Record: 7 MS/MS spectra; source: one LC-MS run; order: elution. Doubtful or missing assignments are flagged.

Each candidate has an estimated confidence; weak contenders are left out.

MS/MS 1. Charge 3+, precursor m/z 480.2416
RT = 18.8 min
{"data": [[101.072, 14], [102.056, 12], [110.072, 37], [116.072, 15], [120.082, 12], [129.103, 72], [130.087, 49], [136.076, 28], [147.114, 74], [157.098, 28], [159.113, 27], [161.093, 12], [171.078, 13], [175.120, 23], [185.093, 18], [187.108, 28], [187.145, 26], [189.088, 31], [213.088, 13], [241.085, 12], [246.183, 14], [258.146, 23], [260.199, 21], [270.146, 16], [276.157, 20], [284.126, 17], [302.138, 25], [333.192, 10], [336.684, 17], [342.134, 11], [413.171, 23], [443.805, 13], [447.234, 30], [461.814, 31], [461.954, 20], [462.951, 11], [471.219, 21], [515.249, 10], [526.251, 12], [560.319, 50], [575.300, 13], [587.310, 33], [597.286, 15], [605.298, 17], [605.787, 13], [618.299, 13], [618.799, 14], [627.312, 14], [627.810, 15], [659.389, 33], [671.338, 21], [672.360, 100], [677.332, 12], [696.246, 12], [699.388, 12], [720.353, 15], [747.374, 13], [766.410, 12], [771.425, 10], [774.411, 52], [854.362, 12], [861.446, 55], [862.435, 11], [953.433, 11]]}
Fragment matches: nothing assigned
Sequences that fit: none found

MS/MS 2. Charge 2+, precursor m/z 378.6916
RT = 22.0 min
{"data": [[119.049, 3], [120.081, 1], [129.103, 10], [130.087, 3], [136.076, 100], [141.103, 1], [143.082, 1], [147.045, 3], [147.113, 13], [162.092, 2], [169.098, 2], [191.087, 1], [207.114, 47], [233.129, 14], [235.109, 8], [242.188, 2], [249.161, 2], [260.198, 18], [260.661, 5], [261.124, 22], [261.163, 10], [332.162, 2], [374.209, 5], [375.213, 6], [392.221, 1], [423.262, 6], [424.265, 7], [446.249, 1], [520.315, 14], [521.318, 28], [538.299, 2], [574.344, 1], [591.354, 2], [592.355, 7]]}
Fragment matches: nothing assigned
Sequences that fit: no reliable match

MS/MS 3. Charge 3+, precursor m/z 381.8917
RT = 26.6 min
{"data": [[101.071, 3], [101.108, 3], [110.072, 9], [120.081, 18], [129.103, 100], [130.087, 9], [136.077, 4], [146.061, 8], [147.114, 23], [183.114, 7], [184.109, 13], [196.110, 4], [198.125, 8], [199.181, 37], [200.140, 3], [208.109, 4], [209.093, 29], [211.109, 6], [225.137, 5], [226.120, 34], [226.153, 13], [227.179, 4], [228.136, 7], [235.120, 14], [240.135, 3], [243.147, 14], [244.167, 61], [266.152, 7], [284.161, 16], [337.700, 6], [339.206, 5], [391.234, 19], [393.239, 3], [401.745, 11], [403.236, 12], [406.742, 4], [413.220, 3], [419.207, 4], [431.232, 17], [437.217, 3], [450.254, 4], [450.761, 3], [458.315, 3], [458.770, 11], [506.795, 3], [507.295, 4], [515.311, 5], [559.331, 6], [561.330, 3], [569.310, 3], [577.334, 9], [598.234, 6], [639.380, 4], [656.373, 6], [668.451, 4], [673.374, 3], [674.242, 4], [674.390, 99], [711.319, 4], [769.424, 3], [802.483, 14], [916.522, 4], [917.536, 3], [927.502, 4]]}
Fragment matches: nothing assigned
Sequences that fit: no reliable match
Some peaks fit a peptide that may have been co-isolated: LLNKPSVFPK (3+, m/z 381.57): y(1) 147.114, y(2) 244.167, y(3) 391.234, y(5) 577.334, y(6) 674.390, y(7) 802.483, y(8) 916.522

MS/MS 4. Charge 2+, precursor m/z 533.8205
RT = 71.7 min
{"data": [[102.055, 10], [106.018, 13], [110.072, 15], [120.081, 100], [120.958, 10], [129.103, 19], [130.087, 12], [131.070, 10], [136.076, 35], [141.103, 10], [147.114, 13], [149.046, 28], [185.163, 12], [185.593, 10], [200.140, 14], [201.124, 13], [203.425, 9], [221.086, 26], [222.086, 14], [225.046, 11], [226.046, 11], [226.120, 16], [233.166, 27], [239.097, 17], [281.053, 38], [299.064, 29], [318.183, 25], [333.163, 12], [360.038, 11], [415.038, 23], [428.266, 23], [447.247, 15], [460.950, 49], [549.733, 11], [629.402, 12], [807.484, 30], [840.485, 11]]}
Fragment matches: nothing assigned
Sequences that fit: no peptide assigned

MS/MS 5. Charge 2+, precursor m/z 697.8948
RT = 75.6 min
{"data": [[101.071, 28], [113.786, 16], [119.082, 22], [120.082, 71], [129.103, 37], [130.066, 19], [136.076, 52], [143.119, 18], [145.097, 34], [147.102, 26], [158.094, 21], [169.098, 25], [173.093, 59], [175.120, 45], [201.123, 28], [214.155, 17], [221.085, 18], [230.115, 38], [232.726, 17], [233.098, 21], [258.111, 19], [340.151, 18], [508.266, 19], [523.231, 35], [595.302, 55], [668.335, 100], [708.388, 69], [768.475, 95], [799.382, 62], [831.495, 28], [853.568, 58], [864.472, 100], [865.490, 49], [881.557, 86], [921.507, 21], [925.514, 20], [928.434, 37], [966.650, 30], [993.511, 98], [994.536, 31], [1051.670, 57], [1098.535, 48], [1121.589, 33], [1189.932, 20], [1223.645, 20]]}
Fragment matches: nothing assigned
Sequences that fit: unidentified

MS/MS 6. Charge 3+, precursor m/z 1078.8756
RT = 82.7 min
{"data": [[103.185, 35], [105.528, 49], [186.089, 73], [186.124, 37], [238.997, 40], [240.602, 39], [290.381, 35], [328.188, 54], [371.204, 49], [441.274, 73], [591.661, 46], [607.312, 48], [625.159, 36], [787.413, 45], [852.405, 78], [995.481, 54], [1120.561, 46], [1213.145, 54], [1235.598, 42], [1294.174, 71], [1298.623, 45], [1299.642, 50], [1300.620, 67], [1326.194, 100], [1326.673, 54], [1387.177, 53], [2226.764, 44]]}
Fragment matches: nothing assigned
Sequences that fit: no confident match

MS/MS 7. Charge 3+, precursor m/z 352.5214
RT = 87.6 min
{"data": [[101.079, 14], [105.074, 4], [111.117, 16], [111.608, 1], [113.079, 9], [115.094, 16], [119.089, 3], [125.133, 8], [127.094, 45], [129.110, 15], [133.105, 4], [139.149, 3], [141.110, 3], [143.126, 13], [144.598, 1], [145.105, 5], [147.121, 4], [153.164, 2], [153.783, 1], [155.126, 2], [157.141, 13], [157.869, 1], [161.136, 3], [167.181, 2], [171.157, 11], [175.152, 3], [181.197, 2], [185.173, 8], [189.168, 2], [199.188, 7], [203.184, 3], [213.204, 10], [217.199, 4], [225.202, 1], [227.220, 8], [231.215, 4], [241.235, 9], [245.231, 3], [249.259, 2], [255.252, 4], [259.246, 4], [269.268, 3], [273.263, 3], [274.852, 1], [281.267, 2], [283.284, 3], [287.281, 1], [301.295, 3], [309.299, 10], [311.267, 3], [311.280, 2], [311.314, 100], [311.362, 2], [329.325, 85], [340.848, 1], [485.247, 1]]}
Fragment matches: nothing assigned
Sequences that fit: unassigned

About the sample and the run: The sample material stems from Saccharomyces cerevisiae. Experimental condition: material: mitochondria; genotype: fmp40 deletion; method: Orbitrap Exploris 480, DDA positive mode. Proteins were subjected to digestion with trypsin. Fragmentation = HCD.